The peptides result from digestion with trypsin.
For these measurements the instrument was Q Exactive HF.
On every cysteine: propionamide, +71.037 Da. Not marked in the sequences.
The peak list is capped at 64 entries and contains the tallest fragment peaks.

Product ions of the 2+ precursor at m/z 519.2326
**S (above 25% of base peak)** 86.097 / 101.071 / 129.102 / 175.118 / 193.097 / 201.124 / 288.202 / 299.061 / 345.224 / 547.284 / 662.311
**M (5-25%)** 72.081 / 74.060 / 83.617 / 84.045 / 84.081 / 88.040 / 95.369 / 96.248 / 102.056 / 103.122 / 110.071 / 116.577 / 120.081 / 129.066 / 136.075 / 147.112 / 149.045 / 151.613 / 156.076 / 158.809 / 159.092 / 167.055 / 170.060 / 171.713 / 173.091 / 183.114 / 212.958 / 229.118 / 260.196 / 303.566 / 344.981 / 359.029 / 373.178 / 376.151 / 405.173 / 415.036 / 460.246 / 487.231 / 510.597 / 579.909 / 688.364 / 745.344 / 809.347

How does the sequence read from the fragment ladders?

The precursor is at m/z 519.2326, its charge is 2+, and its neutral mass is 1036.451 Da.

y series from the C-terminal end, starting value H2O + H+ (19.018):
y1 175.118: +156.100 = R
y2 288.202: +113.084 = L/I
y3 345.224: +57.022 = G
y4 460.246: +115.022 = a gap consistent with D
y5 547.284: +87.038 = S
y6 662.311: +115.027 = D
y7 809.347: +147.036 = M(+15.99)
MH+ exceeds the last y ion by 228.11, corresponding to a gap, perhaps D + L/I, or E + V, or M + P

The b ions, taken from the N-terminus, build up from a proton (1.007):
b2 229.118: +228.111 = a gap, perhaps D + L/I, or E + V, or M + P
b3 376.151: +147.033 = M(+15.99)

These steps get as far as (228.111 Da)M[Oxidation]DS(115.022 Da)GLR, leaving the gaps open. Read L as L or I.

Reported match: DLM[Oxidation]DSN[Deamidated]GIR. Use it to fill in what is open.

228.111 = DL (calculated 228.111)
115.022 = N[Deamidated] (calculated 115.027)
Total: 1036.450 Da calculated, 1036.451 Da from the precursor.

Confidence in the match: 0.99
Annotation: 175.118 y1, 288.202 y2, 345.224 y3, 460.246 y4, 547.284 y5, 662.311 y6, 809.347 y7, 405.173 y7^2, 229.118 b2, 376.151 b3, 745.344 y7-64, 373.178 y7-64^2, 88.040 a1, 201.124 a2, 487.231 precursor-64^2, 86.097 L/I immonium